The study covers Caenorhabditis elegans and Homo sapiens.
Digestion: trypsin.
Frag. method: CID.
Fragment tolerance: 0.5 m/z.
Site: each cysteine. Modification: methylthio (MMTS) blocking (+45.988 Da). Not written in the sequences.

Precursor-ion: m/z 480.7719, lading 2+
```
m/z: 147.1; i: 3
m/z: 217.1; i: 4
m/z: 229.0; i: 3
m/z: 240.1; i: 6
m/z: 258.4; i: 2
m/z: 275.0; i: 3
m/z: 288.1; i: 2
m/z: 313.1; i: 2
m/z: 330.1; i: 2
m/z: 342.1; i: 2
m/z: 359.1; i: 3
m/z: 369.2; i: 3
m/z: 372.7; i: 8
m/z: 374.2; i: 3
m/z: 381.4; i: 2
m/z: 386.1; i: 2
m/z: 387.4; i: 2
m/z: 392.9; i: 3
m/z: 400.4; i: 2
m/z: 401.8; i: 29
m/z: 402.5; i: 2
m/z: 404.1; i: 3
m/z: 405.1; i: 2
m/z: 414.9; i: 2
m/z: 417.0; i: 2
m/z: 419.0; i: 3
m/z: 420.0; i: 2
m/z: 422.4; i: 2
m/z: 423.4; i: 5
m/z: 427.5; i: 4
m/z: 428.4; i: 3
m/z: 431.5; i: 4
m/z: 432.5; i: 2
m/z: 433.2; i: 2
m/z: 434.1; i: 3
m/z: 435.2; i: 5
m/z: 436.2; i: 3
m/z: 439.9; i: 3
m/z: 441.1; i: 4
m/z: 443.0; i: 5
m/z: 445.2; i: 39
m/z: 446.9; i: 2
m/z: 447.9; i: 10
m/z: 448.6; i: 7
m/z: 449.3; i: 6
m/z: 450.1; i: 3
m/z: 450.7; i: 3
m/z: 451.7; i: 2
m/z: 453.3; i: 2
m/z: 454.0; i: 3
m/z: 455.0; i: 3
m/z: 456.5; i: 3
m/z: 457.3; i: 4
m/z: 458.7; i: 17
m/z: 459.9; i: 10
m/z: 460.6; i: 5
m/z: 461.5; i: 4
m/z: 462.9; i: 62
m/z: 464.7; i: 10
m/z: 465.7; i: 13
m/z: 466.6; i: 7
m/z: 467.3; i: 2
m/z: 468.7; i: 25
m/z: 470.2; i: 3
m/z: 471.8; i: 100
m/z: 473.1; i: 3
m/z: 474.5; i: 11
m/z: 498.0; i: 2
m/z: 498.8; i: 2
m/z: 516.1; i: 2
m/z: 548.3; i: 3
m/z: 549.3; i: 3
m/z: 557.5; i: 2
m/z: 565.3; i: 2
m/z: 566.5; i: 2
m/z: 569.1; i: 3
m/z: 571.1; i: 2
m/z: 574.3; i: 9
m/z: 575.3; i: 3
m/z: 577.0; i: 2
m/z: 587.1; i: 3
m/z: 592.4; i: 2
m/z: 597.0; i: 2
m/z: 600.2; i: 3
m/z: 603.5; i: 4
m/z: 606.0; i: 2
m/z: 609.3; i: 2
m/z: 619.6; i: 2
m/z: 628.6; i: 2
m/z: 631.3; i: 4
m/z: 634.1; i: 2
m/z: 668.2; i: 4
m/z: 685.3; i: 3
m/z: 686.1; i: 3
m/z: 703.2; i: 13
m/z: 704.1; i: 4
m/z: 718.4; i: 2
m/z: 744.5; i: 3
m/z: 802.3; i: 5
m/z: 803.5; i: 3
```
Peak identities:
- 147.1: y1
- 240.1: b3-H2O
- 275.0: y2
- 369.2: b4-H2O
- 374.2: y3
- 401.8: y7^2
- 445.2: y4
- 471.8: precursor-H2O^2
- 574.3: y5
- 575.3: y5 13C
- 587.1: b6
- 668.2: b7-H2O
- 685.3: y6-H2O
- 703.2: y6
- 704.1: y6 13C
- 802.3: y7
- 803.5: y7 13C
Top candidate: ASVEEAVKK
Reliability: almost certain
Other contenders: none close
PTMs: none; Protein's organism: Caenorhabditis elegans; Measured neutral mass: 959.529 Da